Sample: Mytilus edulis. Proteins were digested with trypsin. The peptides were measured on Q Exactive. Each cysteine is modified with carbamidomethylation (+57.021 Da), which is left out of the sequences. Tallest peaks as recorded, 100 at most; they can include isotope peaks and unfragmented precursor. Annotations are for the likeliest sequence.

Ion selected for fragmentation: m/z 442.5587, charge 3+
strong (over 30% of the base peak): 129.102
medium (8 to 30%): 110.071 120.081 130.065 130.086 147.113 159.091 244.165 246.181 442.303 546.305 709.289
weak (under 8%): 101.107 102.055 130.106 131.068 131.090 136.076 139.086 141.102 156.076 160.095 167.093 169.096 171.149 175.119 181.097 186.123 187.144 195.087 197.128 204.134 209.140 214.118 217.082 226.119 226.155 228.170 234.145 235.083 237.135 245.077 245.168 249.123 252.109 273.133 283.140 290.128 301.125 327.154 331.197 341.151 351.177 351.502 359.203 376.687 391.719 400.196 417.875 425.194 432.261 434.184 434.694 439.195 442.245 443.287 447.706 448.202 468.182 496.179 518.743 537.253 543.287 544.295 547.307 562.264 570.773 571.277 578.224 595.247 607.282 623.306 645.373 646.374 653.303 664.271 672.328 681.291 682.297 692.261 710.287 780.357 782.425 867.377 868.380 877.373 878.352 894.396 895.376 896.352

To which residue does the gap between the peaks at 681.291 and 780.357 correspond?
Gap 99.066: valine (V), residue mass 99.068.

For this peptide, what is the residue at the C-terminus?
Lysine, symbol K.

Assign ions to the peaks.
ion	m/z
Imm-K	101.11
Imm-E	102.06
Imm-H	110.07
y1-H2O	129.10
y1-NH3	130.09
y1-H2O 13C	130.11
y1-NH3 13C	131.09
y1	147.11
Imm-W	159.09
Imm-W 13C	160.10
b2-NH3	169.10
b2	186.12
y2-H2O	228.17
y2	246.18
b3-H2O	283.14
b6++	341.15
internal NHV	351.18
y6++	391.72
internal VNW	400.20
y3	432.26
b8-NH3++	439.20
b8++	447.71
internal DENH	496.18
internal HVNW	537.25
y4	546.31
y4 13C	547.31
y9-NH3++	562.26
y9++	570.77
y9++ 13C	571.28
y5	645.37
y5 13C	646.37
a6	653.30
b6-NH3	664.27
b6	681.29
b6 13C	682.30
b7	780.36
y6	782.43
b8-NH3	877.37
b8	894.40

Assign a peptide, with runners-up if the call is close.
GKDENHVNWVK (99%)

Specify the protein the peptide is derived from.
CAP1_2 (MEDL_35363, A0A8S3SJS5), residues 856 to 866.